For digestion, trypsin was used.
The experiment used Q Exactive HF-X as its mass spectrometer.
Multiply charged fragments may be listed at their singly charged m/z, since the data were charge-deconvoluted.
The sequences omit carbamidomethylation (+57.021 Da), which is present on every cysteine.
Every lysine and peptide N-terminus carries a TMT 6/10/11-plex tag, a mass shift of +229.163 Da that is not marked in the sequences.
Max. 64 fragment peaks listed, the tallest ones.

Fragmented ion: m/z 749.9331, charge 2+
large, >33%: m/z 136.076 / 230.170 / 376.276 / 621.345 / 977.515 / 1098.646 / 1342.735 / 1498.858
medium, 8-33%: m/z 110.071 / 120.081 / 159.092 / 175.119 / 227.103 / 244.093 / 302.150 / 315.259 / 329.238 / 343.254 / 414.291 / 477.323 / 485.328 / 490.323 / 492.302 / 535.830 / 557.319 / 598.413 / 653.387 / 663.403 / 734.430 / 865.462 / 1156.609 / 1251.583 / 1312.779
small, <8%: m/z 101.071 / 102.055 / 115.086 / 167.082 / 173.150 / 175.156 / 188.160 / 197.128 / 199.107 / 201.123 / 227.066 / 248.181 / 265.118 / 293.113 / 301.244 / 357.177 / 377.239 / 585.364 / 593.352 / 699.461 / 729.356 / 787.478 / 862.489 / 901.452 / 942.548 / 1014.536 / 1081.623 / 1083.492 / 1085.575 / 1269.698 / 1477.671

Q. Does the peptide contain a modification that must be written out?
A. No reportable modification.

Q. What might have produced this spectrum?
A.
1. LAALTAGDRVPW 99%

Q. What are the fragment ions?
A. whole tag 230.170; prec 1498.858; b9 1098.646; y2 302.150; b1 343.254; immonium W 159.092; b2 414.291; a1 315.259; b3 485.328; y4 557.319; y11 1156.609; int(AGD) 244.093; b4 598.413; y10 1085.575; b5 699.461; b8 942.548; b9-NH3 1081.623; y8 901.452; y9 1014.536

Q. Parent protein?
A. Carnitine O-palmitoyltransferase 1, liver isoform (CPT1A, P50416), residues 380 to 391.